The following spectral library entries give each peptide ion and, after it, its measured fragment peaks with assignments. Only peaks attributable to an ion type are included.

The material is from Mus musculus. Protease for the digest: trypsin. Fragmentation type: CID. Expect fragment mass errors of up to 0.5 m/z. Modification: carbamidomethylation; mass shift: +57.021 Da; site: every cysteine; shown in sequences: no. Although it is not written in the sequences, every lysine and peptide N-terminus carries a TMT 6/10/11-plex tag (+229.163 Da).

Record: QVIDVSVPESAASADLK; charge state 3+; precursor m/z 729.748
1. 376.24 76 y1
2. 377.16 15 y1 13C
3. 489.22 26 y2
4. 490.16 8 y2 13C
5. 525.14 7 b8-H2O++
6. 570.08 7 b3
7. 586.25 8 y3-H2O
8. 604.20 65 y3
9. 605.30 30 y3 13C
10. 609.49 67 y10++
11. 675.22 28 y4
12. 676.27 15 y4 13C
13. 677.81 20 b11++
14. 713.19 35 b12++
15. 723.73 14 prec-H2O+++
16. 747.94 18 b13-H2O++
17. 757.01 47 b13++
18. 762.18 23 y5
19. 763.09 14 y5 13C
20. 783.13 49 b14-H2O++
21. 792.60 9 b14++
22. 815.24 12 y6-H2O
23. 833.16 19 y6
24. 834.12 10 y6 13C
25. 850.26 6 b15++
26. 854.34 6 b6-NH3
27. 906.71 100 b16++
28. 952.29 7 b7-H2O
29. 970.29 94 b7
30. 971.29 62 b7 13C
31. 1217.32 8 y10
Estimated probability: 99%

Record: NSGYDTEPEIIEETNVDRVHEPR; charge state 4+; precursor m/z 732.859
1. 272.17 2 y2
2. 488.30 5 b3
3. 645.19 97 y16+++
4. 651.25 8 b4
5. 676.54 4 y11++
6. 740.72 5 y12++
7. 766.21 9 b5
8. 767.24 3 b5 13C
9. 797.52 18 y13++
10. 849.24 4 b6-H2O
11. 867.18 4 b6
12. 868.35 2 b6 13C
13. 886.57 10 b21+++
14. 967.28 100 y16++
15. 996.34 29 b7
16. 997.51 11 b7 13C
17. 1082.06 3 y18++
Estimated probability: 99%

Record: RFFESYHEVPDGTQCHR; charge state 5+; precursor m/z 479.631
1. 312.18 3 y2
2. 324.37 14 y8+++
3. 379.94 21 y6++
4. 442.69 100 b8+++
5. 472.49 42 y3
6. 485.90 36 y8++
7. 535.35 10 y9++
8. 598.85 16 b7++
9. 663.45 23 b8++ or b3-NH3
10. 713.06 21 b9++
Estimated probability: 95%